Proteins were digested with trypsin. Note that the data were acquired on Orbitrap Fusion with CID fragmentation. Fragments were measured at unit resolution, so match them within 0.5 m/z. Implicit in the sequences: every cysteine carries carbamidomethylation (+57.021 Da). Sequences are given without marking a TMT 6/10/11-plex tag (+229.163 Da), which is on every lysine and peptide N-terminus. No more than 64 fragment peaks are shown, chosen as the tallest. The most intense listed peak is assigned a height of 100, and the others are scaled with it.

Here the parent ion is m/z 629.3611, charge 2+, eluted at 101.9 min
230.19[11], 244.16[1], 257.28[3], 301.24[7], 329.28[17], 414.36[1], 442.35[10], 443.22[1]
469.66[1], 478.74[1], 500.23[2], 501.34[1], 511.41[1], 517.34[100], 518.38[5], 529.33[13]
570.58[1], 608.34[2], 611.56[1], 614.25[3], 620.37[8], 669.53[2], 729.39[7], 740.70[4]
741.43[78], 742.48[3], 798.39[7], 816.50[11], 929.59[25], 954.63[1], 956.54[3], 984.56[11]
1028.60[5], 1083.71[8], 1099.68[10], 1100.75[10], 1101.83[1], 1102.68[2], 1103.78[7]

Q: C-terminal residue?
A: R, arginine.

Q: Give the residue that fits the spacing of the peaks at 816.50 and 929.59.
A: That is a gap of 113.09, so it matches leucine or isoleucine (L/I) (residue mass 113.08).

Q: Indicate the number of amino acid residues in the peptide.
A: Number of residues: 9.

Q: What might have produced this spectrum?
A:
* VLSPDGWVR (prob. 0.99)

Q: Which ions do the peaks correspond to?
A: {"257.28": "y(2)-NH3", "301.24": "a(1)", "329.28": "b(1)", "414.36": "a(2)", "442.35": "b(2)", "500.23": "y(4)-NH3", "511.41": "b(3)-H2O", "517.34": "y(4)", "518.38": "y(4)+i", "529.33": "b(3)", "608.34": "b(4)-H2O", "614.25": "y(5)-H2O", "620.37": "prec-H2O^2", "729.39": "y(6)", "741.43": "b(5)", "742.48": "b(5)+i", "816.50": "y(7)", "929.59": "y(8)", "956.54": "a(7)", "984.56": "b(7)", "1083.71": "b(8)"}

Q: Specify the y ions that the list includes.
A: y4, y6, y7 and y8.

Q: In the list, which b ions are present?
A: b1, b2, b3, b5, b7 and b8.